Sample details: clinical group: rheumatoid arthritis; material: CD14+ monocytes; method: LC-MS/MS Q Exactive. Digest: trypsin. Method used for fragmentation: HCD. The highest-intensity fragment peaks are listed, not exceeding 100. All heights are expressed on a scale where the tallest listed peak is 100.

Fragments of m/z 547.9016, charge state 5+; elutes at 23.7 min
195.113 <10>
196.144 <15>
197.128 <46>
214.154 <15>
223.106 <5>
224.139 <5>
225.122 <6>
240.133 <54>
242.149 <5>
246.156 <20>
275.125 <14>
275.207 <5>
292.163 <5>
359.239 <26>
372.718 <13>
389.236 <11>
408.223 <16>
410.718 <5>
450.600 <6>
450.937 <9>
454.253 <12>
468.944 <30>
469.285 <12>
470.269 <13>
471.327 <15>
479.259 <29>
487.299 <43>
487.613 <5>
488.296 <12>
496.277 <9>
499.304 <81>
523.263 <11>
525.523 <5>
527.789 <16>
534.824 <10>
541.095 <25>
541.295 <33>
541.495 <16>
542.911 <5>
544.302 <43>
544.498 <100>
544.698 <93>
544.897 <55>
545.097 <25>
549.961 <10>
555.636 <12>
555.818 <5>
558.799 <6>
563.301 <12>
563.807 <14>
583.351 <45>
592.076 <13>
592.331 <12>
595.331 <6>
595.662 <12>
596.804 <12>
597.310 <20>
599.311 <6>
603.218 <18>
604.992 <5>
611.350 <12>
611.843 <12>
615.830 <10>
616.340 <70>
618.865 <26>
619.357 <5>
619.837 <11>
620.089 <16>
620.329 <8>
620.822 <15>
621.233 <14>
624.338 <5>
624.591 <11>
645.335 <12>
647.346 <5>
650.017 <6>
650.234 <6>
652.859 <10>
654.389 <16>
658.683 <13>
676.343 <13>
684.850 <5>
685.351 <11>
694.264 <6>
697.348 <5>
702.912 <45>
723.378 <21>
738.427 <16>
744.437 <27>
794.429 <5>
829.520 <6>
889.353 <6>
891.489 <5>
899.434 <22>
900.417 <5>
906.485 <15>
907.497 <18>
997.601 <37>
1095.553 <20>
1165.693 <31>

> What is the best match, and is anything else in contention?
QLEEKDRVLKKQDAFYKEQLAR (very high, 99%)

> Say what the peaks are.
214.154	a2
224.139	b2-H2O
225.122	b2-NH3
242.149	b2
246.156	y2
359.239	y3
372.718	y6²⁺
454.253	y7²⁺
469.285	y4-H2O
470.269	y4-NH3
487.299	y4
527.789	y8²⁺
544.302	prec-H2O⁵⁺
544.498	prec-NH3⁵⁺
544.698	prec-NH3⁵⁺ iso1
544.897	prec-NH3⁵⁺ iso2
545.097	prec-NH3⁵⁺ iso3
563.301	y9²⁺
563.807	y9²⁺ iso1
599.311	y5-NH3
611.350	b10-H2O²⁺
611.843	b10-NH3²⁺
616.340	y5
620.822	y10²⁺
676.343	y11-NH3²⁺
684.850	y11²⁺
744.437	y6
906.485	b15-NH3²⁺
907.497	y7

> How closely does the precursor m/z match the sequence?
The error is -1.8 ppm, given a calculated m/z of 547.9026.